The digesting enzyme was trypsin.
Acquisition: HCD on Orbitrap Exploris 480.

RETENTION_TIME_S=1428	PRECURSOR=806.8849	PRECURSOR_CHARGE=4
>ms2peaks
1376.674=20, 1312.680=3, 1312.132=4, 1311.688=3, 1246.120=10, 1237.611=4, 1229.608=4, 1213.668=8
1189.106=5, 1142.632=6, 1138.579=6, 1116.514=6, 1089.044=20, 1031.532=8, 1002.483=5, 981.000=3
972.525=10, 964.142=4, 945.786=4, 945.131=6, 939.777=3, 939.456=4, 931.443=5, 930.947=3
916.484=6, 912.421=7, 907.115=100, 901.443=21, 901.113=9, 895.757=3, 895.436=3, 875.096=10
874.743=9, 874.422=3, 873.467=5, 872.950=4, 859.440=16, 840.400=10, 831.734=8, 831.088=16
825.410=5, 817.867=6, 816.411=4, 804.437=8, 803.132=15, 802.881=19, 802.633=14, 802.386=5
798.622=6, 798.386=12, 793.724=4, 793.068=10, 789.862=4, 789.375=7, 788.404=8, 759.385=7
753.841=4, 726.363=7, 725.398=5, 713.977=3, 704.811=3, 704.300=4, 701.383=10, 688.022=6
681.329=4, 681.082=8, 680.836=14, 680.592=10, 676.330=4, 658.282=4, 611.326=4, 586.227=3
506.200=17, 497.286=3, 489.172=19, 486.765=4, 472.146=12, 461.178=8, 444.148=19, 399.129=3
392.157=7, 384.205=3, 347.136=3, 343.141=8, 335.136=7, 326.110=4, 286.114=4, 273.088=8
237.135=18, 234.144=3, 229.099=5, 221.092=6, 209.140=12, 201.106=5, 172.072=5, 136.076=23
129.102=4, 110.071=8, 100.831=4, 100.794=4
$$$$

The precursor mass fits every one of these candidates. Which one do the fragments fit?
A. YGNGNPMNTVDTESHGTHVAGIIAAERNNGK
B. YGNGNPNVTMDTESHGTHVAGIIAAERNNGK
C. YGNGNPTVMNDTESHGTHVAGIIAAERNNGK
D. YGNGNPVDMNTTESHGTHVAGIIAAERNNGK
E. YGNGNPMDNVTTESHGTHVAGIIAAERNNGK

A; YGNGNPMNTVDTESHGTHVAGIIAAERNNGK.

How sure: secure
What each peak is: y7 at 788.404, y8 at 859.440, y9 at 972.525, y9 2+ at 486.765, y11 at 1142.632, y12 at 1213.668, y14 2+ at 725.398, y16 2+ at 804.437, y18 2+ at 916.484, y18 3+ at 611.326, y19 2+ at 981.000, y20 2+ at 1031.532, y20 3+ at 688.022, y21 2+ at 1089.044, y21 3+ at 726.363, y22 2+ at 1138.579, y22 3+ at 759.385, y23 2+ at 1189.106, y23 3+ at 793.068, y24 2+ at 1246.120, y24 3+ at 831.088, y26 3+ at 907.115, y27 3+ at 945.131, y28 3+ at 964.142, b2 at 221.092, b3 at 335.136, b4 at 392.157, b5 at 506.200, b21 3+ at 713.977, b23 3+ at 789.375, y1-H2O at 129.102, y24-NH3 2+ at 1237.611, b5-NH3 at 489.172, b6-NH3 at 586.227, prec-H2O 4+ at 802.386, prec-NH3 4+ at 802.633, int(GN) at 172.072, int(PM-CO) at 201.106, int(PM) at 229.099, int(NGN) at 286.114, int(NPM) at 343.141, immonium H at 110.071, immonium Y at 136.076, prec-NH3 4+ isotope at 802.881, prec-NH3 4+ 2nd isotope at 803.132
Probable co-eluting peptide: HVFLNADDPIQESK, charge 2, m/z 806.90; its peaks: y2 at 234.144, b2 at 237.135, b3 at 384.205, b4 at 497.286, y6 at 701.383, y7 at 816.411, b8 at 912.421, y8 at 931.443, y9 at 1002.483, y10 at 1116.514, y11 at 1229.608, y12 at 1376.674